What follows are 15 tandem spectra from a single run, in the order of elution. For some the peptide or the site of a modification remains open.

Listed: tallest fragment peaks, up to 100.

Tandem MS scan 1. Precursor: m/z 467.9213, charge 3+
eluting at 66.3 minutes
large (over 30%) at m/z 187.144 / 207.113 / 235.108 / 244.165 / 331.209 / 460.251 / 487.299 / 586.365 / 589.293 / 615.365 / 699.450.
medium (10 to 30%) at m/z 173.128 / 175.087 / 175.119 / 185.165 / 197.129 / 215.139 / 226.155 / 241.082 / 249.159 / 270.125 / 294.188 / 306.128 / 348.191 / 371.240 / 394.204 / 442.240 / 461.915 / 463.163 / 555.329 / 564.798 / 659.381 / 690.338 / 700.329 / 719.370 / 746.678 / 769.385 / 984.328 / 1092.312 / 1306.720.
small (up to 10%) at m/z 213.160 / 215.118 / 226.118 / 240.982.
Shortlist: {"TLRPFPTEE[+57.0215]VR": "low"}
Fragment assignments: 175.119 (y1), 187.144 (a2), 197.129 (b2-H2O), 215.139 (b2), 348.191 (b6-NH3 2+), 371.240 (b3), 394.204 (y6 2+), 442.240 (y3-H2O), 460.251 (y3), 461.915 (parent-H2O 3+), 564.798 (b9 2+), 589.293 (y4), 615.365 (b5), 690.338 (y5), 769.385 (y6-H2O)

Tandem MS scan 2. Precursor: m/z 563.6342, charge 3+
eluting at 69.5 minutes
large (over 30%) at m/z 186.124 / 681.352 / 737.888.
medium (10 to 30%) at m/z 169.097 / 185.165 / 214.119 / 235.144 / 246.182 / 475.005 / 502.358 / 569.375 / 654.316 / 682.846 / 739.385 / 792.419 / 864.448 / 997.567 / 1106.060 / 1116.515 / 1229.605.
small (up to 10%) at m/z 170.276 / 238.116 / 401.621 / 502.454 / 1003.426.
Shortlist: {"NVITSERPSTEDIVK selected as M+1": "low"}
Fragment assignments: 186.124 (a2), 214.119 (b2), 246.182 (y2), 681.352 (y12 2+), 737.888 (y13 2+)

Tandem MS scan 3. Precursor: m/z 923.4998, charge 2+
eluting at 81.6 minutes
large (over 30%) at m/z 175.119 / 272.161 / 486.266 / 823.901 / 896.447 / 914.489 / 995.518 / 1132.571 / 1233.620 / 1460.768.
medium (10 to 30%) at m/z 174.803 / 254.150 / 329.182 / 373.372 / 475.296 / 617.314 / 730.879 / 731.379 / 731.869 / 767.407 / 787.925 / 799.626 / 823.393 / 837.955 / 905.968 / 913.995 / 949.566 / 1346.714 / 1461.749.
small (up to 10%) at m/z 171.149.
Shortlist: {"GITINITHVEYETAKR selected as M+1": "high"}
Fragment assignments: 175.119 (y1), 254.150 (b3-H2O), 272.161 (b3), 329.182 (TIN internal), 475.296 (y4), 617.314 (y10 2+), 730.879 (y12 2+), 731.379 (y12 2+ M+1), 767.407 (y6), 837.955 (y14 2+), 896.447 (y7), 913.995 (parent-H2O 2+), 914.489 (parent-NH3 2+), 995.518 (y8), 1132.571 (y9), 1233.620 (y10), 1346.714 (y11), 1460.768 (y12)

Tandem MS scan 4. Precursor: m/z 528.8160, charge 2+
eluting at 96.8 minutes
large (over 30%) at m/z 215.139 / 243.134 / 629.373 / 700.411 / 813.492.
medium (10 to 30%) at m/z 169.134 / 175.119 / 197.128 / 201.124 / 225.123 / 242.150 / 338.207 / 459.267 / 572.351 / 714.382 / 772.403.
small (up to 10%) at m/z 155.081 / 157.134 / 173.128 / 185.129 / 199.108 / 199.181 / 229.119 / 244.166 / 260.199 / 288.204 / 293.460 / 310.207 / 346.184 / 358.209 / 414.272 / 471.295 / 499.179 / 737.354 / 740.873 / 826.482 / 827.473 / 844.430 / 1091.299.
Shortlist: {"ELIAGIINGR selected as M+1": "high"}
Fragment assignments: 157.134 (IA-CO internal), 175.119 (y1), 185.129 (IA internal), 215.139 (a2), 225.123 (b2-H2O), 242.150 (IAG internal), 243.134 (b2), 338.207 (b3-H2O), 346.184 (y3), 459.267 (y4), 572.351 (y5), 629.373 (y6), 700.411 (y7), 813.492 (y8)

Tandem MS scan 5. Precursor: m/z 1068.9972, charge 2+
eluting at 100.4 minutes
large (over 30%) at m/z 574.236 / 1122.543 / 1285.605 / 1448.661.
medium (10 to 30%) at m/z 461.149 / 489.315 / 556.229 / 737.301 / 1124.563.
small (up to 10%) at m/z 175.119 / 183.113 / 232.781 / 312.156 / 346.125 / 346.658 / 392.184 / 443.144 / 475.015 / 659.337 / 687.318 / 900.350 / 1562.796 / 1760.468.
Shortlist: {"ISEEDIYYPEEYDSVKR selected as M+2": "fairly high"}
Fragment assignments: 175.119 (y1), 183.113 (b2-H2O), 312.156 (b3-H2O), 346.125 (SEE internal), 392.184 (DIY internal), 461.149 (SEED internal), 489.315 (y4), 556.229 (b5-H2O), 574.236 (b5), 687.318 (b6), 1122.543 (y9), 1285.605 (y10), 1448.661 (y11)

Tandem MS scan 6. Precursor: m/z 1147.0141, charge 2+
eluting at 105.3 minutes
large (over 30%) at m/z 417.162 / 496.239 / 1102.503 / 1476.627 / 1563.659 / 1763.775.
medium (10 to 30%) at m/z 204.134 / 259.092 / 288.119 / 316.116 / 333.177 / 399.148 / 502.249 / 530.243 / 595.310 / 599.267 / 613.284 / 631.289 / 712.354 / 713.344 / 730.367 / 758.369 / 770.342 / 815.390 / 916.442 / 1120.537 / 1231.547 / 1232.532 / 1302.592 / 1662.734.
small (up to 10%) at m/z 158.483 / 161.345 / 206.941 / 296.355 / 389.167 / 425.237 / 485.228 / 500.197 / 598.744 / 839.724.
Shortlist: {"TGEEITVSC[+71.0371]AEGETGYVYEGK": "fairly high"}
Fragment assignments: 204.134 (y2), 259.092 (EE internal), 288.119 (b3), 316.116 (GEE internal), 333.177 (y3), 389.167 (a4), 399.148 (b4-H2O), 417.162 (b4), 496.239 (y4), 502.249 (a5), 530.243 (b5), 595.310 (y5), 613.284 (b6-H2O), 631.289 (b6), 712.354 (b7-H2O), 730.367 (b7), 758.369 (y6), 815.390 (y7), 916.442 (y8), 1102.503 (y10), 1231.547 (y11), 1302.592 (y12), 1476.627 (y13), 1563.659 (y14), 1662.734 (y15), 1763.775 (y16)

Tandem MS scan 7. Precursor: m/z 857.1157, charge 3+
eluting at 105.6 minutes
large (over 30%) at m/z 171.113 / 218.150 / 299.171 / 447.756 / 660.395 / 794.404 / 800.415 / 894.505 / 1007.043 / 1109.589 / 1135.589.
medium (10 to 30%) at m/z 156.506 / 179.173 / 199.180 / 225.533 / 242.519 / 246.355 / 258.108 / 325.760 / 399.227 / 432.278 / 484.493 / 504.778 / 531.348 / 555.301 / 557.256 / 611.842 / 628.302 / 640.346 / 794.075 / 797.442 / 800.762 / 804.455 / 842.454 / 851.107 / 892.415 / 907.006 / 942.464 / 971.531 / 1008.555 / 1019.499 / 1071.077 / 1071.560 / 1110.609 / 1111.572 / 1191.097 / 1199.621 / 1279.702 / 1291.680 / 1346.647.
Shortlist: {"AVQEEAEKGLSFGLTNPHEVTLAK selected as M+1": "high"}
Fragment assignments: 171.113 (b2), 218.150 (y2), 258.108 (QE internal), 299.171 (b3), 399.227 (y7 2+), 432.278 (y4), 447.756 (y8 2+), 504.778 (y9 2+), 531.348 (y5), 555.301 (y10 2+), 557.256 (b5), 611.842 (y11 2+), 628.302 (b6), 640.346 (y12 2+), 660.395 (y6), 797.442 (y7), 842.454 (y16 2+), 851.107 (parent-NH3 3+), 894.505 (y8), 942.464 (b9), 1008.555 (y9), 1019.499 (b19 2+), 1071.077 (y20 2+), 1109.589 (y10), 1135.589 (y21 2+), 1191.097 (y22-NH3 2+), 1199.621 (y22 2+), 1279.702 (y12), 1346.647 (b13)

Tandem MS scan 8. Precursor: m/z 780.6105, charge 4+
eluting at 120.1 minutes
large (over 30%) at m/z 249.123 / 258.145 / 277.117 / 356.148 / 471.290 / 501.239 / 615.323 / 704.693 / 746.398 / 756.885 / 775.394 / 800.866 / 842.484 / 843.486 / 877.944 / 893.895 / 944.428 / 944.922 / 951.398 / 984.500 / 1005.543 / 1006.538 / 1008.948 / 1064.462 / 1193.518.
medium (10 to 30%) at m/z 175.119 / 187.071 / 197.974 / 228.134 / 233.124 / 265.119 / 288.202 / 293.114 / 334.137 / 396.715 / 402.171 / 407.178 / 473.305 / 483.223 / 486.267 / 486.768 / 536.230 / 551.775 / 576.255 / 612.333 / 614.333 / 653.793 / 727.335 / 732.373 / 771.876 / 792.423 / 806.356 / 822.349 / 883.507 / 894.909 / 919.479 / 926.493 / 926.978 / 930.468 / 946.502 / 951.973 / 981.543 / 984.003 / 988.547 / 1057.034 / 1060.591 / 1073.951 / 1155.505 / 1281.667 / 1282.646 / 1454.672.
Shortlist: {"KKPEEPTYEETGEFFIEIEDEDC[+57.0215]KR selected as M+1": "high"}
Fragment assignments: 175.119 (y1), 334.137 (GEF internal), 356.148 (PEE internal), 396.715 (b7-H2O 2+), 551.775 (b9 2+), 612.333 (b5), 653.793 (y10 2+), 727.335 (y11 2+), 792.423 (b7-H2O), 800.866 (y12 2+), 822.349 (y6), 893.895 (y14 2+), 944.428 (y15 2+), 944.922 (y15 2+ M+1), 951.398 (y7), 1008.948 (y16 2+), 1064.462 (y8), 1193.518 (y9)

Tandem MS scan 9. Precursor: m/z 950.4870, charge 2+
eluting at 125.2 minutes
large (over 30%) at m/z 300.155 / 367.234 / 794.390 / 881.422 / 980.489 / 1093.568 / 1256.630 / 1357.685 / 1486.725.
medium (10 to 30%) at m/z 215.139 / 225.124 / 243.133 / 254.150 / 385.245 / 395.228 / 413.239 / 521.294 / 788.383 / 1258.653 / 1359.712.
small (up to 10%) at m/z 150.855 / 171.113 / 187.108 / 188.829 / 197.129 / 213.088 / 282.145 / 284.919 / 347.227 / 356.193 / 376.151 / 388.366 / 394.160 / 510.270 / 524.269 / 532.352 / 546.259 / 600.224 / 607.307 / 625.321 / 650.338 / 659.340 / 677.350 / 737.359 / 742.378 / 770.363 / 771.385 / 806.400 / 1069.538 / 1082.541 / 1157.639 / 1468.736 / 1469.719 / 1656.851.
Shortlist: {"ELGIETYLVSGSESSTVK selected as M+1": "high"}
Fragment assignments: 171.113 (LG internal), 187.108 (VS internal), 215.139 (a2), 225.124 (b2-H2O), 243.133 (b2), 282.145 (b3-H2O), 300.155 (b3), 347.227 (y3), 376.151 (ETY-H2O internal), 385.245 (a4), 394.160 (ETY internal), 395.228 (b4-H2O), 413.239 (b4), 521.294 (y5), 524.269 (b5-H2O), 625.321 (b6-H2O), 650.338 (y6), 737.359 (y7), 788.383 (b7-H2O), 794.390 (y8), 806.400 (b7), 881.422 (y9), 980.489 (y10), 1093.568 (y11), 1256.630 (y12), 1357.685 (y13), 1486.725 (y14)

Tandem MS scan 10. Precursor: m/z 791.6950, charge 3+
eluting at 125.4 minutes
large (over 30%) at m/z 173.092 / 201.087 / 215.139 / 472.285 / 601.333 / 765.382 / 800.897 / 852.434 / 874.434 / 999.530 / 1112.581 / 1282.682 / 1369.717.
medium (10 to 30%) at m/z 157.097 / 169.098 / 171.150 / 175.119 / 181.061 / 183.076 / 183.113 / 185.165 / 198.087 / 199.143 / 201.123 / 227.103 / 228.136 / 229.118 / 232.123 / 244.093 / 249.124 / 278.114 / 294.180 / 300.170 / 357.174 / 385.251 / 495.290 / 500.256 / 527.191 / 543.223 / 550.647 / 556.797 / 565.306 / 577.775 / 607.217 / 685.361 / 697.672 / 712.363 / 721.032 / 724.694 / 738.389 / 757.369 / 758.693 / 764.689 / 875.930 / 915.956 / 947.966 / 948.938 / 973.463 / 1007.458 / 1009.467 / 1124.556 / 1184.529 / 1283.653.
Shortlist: {"EAYNM[+15.9949]FAC[+57.0215]SGILFNHESPLR selected as M+1": "medium", "EAYN[+0.9840]M[+15.9949]FAC[+57.0215]SGILFNHESPLR": "very low"}
A deamidated peptide is hard to tell from a heavier isotope of the unmodified one.
Fragment assignments, taking the likeliest candidate: 173.092 (a2), 175.119 (y1), 183.076 (b2-H2O), 201.087 (b2), 228.136 (y4-NH3 2+), 278.114 (YN internal), 385.251 (y3), 472.285 (y4), 500.256 (y8 2+), 556.797 (y9 2+), 601.333 (y5), 607.217 (b5-H2O), 685.361 (y12 2+), 738.389 (y6), 765.382 (y13 2+), 800.897 (y14 2+), 852.434 (y7), 874.434 (y15 2+), 915.956 (y16-CH4SO 2+), 947.966 (y16 2+), 1112.581 (y9), 1282.682 (y11), 1369.717 (y12)

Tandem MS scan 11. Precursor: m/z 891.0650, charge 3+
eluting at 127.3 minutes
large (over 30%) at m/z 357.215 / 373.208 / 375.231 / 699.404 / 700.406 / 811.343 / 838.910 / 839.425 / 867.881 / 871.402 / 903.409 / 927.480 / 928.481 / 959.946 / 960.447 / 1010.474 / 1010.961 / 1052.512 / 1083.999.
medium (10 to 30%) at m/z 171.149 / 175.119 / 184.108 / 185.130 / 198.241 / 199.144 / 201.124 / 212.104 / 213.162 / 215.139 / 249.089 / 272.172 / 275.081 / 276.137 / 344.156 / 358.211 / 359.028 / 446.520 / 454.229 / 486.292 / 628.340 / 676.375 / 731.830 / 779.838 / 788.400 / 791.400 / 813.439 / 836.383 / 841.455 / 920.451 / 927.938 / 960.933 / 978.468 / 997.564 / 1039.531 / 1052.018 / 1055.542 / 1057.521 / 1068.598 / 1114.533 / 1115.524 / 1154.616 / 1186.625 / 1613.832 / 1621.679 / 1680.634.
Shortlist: {"AGTNC[+57.0215]FTIALC[+57.0215]AEM[+15.9949]GHEDAMVSLR selected as M+1": "high"}
Fragment assignments: 175.119 (y1), 212.104 (b3-H2O), 344.156 (b4), 358.211 (y3-NH3), 375.231 (y3), 676.375 (y6), 791.400 (y7), 811.343 (y14 2+), 867.881 (y15 2+), 871.402 (y16-CH4SO 2+), 903.409 (y16 2+), 920.451 (y8), 959.946 (y17 2+), 960.447 (y17 2+ M+1), 978.468 (y18-CH4SO 2+), 1010.474 (y18 2+), 1057.521 (y9), 1083.999 (y19 2+), 1114.533 (y10), 1621.679 (y14)

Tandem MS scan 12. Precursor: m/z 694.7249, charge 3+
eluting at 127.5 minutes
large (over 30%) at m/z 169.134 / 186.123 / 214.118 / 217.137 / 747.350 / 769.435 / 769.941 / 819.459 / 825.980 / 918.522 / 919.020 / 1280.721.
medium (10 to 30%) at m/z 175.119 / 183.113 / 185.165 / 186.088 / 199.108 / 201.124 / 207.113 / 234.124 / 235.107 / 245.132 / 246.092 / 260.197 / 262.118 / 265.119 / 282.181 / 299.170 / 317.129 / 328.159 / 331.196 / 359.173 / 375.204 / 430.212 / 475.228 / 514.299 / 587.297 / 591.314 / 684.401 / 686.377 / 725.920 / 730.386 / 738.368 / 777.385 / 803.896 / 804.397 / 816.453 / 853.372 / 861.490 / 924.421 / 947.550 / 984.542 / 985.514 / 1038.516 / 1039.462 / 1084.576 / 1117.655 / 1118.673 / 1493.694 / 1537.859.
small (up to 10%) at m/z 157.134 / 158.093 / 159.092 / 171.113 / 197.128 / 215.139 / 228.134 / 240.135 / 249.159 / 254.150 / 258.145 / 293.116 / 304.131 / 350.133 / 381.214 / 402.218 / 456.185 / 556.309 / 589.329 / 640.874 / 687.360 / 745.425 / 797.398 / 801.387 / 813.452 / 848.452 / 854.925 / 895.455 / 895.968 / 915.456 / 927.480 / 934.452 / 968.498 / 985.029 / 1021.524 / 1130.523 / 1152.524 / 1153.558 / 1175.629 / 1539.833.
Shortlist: {"LMNAISGIYGIKPAYEVIK selected as M+2": "high"}
Fragment assignments: 217.137 (a2), 240.135 (ISG-H2O internal), 245.132 (b2), 258.145 (ISG internal), 260.197 (y2), 299.170 (NAI internal), 317.129 (MNA internal), 359.173 (b3), 402.218 (a4), 430.212 (b4), 640.874 (y11 2+), 687.360 (b7), 725.920 (y13 2+), 769.435 (y14 2+), 769.941 (y14 2+ M+1), 819.459 (y7), 825.980 (y15 2+), 861.490 (y16 2+), 918.522 (y17 2+), 919.020 (y17 2+ M+1), 947.550 (y8), 1117.655 (y10), 1280.721 (y11), 1537.859 (y14)

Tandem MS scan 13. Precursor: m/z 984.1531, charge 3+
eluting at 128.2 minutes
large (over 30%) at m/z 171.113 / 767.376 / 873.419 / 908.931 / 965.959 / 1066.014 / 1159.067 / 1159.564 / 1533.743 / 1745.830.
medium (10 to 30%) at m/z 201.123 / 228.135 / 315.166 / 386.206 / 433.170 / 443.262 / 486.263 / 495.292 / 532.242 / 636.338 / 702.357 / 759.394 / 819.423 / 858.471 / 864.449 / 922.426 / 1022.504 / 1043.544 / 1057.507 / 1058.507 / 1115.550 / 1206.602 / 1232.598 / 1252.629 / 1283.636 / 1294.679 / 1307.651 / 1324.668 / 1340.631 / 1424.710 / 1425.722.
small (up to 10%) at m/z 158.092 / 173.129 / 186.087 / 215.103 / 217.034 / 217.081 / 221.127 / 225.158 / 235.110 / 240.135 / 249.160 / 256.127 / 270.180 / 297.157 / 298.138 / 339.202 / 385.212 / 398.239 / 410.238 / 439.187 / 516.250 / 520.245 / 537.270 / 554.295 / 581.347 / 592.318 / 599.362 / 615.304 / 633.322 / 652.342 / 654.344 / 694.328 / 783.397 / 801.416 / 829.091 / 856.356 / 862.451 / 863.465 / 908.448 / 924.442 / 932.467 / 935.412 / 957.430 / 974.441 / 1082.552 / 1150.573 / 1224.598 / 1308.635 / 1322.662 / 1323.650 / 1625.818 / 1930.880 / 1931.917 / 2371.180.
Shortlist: {"GIVDTFSVSLNAPDPETYNAVC[+57.0215]RPAQK selected as M+1": "high"}
Fragment assignments: 158.092 (NA-CO internal), 171.113 (b2), 173.129 (SL-CO internal), 186.087 (NA internal), 201.123 (SL internal), 215.103 (VD internal), 217.081 (DT internal), 228.135 (LN internal), 235.110 (FS internal), 270.180 (b3), 297.157 (PAQ internal), 315.166 (SLN internal), 385.212 (b4), 386.206 (SLNA internal), 443.262 (y4), 486.263 (b5), 599.362 (y5), 615.304 (b6-H2O), 633.322 (b6), 759.394 (y6), 767.376 (y13 2+), 801.416 (b8-H2O), 819.423 (b8), 858.471 (y7), 873.419 (y15 2+), 908.931 (y16 2+), 965.959 (y17 2+), 1022.504 (y18 2+), 1043.544 (y9), 1057.507 (y19-NH3 2+), 1066.014 (y19 2+), 1115.550 (y20 2+), 1159.067 (y21 2+), 1159.564 (y21 2+ M+1), 1206.602 (y10), 1232.598 (y22 2+), 1307.651 (y11), 1340.631 (y24 2+), 1533.743 (y13), 1745.830 (y15)

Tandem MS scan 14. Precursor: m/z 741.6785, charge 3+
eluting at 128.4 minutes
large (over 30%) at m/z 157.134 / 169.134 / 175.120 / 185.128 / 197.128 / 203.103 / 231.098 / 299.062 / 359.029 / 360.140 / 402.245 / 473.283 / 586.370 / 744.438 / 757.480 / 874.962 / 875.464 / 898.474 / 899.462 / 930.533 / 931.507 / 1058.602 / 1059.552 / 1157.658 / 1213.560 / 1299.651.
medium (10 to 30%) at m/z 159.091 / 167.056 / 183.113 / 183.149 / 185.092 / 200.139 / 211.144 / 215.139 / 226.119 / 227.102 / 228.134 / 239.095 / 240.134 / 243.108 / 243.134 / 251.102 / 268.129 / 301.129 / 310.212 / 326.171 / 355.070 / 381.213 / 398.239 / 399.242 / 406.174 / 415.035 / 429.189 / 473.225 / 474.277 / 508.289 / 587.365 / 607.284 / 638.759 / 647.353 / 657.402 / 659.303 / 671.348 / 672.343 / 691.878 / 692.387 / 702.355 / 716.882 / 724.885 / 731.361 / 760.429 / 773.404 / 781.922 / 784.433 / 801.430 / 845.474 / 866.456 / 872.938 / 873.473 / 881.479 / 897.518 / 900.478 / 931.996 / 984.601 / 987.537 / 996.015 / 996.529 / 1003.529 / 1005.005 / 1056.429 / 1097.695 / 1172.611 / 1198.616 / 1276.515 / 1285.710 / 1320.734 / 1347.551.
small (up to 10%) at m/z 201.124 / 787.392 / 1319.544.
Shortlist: {"DYYRAEEEYGAMSAIAGAVR selected as M+1": "high"}
Fragment assignments: 175.120 (y1), 251.102 (a2), 402.245 (y4), 473.283 (y5), 586.370 (y6), 638.759 (b10 2+), 657.402 (y7), 744.438 (y8), 875.464 (y9), 1003.529 (y11), 1056.429 (b8), 1276.515 (b10), 1347.551 (b11)

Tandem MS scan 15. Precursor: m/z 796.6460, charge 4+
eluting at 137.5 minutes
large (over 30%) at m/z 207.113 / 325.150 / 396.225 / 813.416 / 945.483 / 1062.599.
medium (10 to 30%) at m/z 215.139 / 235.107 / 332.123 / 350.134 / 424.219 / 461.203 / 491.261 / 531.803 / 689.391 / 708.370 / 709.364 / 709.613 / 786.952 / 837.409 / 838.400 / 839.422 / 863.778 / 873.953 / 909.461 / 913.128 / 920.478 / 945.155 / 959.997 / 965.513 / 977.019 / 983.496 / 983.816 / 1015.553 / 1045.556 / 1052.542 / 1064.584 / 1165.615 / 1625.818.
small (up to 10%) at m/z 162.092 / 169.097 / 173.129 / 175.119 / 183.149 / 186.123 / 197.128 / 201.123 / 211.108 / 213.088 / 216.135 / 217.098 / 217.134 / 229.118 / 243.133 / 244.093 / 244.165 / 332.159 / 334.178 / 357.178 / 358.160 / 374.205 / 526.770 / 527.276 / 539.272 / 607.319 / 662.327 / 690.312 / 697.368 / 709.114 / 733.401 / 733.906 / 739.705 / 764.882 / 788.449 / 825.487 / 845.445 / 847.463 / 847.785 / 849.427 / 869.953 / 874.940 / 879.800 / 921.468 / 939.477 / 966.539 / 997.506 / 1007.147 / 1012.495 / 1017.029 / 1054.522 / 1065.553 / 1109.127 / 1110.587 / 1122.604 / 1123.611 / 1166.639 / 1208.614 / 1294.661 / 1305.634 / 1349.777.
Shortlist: {"FSDPFGQWQHLTIPAYEISKETFEVGR selected as M+1": "high"}
Fragment assignments: 175.119 (y1), 207.113 (a2), 217.098 (b2-H2O), 235.107 (b2), 332.123 (b3-H2O), 332.159 (PAY internal), 350.134 (b3), 461.203 (PAYE internal), 526.770 (y9 2+), 527.276 (y9 2+ M+1), 607.319 (y5), 697.368 (y18 3+), 708.370 (y6), 709.114 (y24 4+), 709.364 (y24 4+ M+1), 709.613 (y24 4+ M+2), 764.882 (y13 2+), 813.416 (y14 2+), 837.409 (y7), 863.778 (y22 3+), 869.953 (y15 2+), 920.478 (y16 2+), 945.155 (y24 3+), 945.483 (y24 3+ M+1), 965.513 (y8), 977.019 (y17 2+), 983.496 (y25 3+), 1012.495 (y26 3+), 1045.556 (y18 2+), 1052.542 (y9), 1165.615 (y10), 1294.661 (y11), 1625.818 (y14)

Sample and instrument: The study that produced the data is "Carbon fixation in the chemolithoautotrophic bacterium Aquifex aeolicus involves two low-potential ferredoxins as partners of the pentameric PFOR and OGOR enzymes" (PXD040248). The specimen is from Aquifex aeolicus. Experimental condition: strain: VF5; material: cells; medium: SME mineral medium with H2/CO2 and thiosulfate; time: late exponential phase; extract: soluble fraction. The proteins had been digested by trypsin. These are HCD spectra acquired on Q Exactive.